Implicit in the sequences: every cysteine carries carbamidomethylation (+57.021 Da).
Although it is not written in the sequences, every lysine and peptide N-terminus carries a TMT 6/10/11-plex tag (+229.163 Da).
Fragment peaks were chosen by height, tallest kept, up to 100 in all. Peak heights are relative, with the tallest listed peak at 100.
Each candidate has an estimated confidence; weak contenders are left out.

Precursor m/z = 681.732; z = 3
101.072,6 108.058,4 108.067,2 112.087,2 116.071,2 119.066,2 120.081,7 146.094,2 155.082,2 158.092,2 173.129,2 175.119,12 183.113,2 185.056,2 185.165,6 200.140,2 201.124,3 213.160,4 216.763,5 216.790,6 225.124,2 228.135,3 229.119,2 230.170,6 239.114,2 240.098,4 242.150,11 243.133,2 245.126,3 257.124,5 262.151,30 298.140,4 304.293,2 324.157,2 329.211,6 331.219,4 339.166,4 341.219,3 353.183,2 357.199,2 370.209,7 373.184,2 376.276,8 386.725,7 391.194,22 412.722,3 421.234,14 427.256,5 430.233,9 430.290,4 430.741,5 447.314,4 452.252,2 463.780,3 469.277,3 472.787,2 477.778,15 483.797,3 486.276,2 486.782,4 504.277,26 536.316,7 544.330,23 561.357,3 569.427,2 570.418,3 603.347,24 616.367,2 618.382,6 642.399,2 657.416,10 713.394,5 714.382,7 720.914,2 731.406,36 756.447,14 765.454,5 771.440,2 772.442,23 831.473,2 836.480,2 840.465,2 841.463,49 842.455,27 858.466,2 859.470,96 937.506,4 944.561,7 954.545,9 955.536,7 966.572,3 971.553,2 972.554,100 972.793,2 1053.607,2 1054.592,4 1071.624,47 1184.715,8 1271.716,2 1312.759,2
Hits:
- TVNLDSLVLQQVLESR - 90%
PTMs: only the fixed ones
Calculated mass: 2042.1575 Da
Bond coverage: 15 of 15
Protein match: Gasdermin E (Gsdme, F1MAG0)
Protein positions: 136-151
Neutral mass: 2042.174 Da
Order not fixed by the main ion series: none
Interpreted peaks:
ion	m/z
imm. Q	101.072
imm. R-NH3	112.087
y1-NH3	158.092
int. SL-CO	173.129
y1	175.119
int. SL-H2O	183.113
int. LV-CO	185.165
int. NL-CO	200.140
int. SL	201.124
int. LV	213.160
int. LE-H2O	225.124
int. NL	228.135
int. LD	229.119
cleaved tag	230.170
int. LQ	242.150
int. LE	243.133
y2-NH3	245.126
int. QQ	257.124
y2	262.151
b1	331.219
int. VLQ	341.219
y6-H2O²⁺	357.199
int. LQQ	370.209
y3-H2O	373.184
y3	391.194
y7-H2O²⁺	421.234
y7²⁺	430.233
b2	430.290
int. VLQQ	469.277
y8-H2O²⁺	477.778
y4-H2O	486.276
y8²⁺	486.782
y4	504.277
y9²⁺	536.316
b3	544.330
y5	603.347
b4	657.416
y6-H2O	713.394
y6-NH3	714.382
y6	731.406
b5	772.442
a6	831.473
b6-H2O	841.463
b6-NH3	842.455
b6	859.470
a7	944.561
b7-H2O	954.545
b7-NH3	955.536
b7	972.554
b8-H2O	1053.607
b8-NH3	1054.592
b8	1071.624
b9	1184.715
y11	1271.716
b10	1312.759
Probable co-eluting peptide: IVEANPLLEAFGNAK (3+), giving y1 376.276, y2 447.314, y3 561.357, y4 618.382, b4 642.399, b5 756.447, y6 836.480

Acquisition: The sample derives from Rattus norvegicus. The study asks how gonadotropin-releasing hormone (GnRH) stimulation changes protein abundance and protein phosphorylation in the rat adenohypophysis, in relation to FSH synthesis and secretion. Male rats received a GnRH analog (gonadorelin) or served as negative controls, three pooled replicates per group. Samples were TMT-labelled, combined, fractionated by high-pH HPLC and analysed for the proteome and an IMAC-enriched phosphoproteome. Sample details: material: adenohypophysis; multiplexed conditions: negative control and GnRH (gonadorelin) treated. Peptides were generated by digestion with trypsin. These are HCD spectra acquired on Q Exactive HF.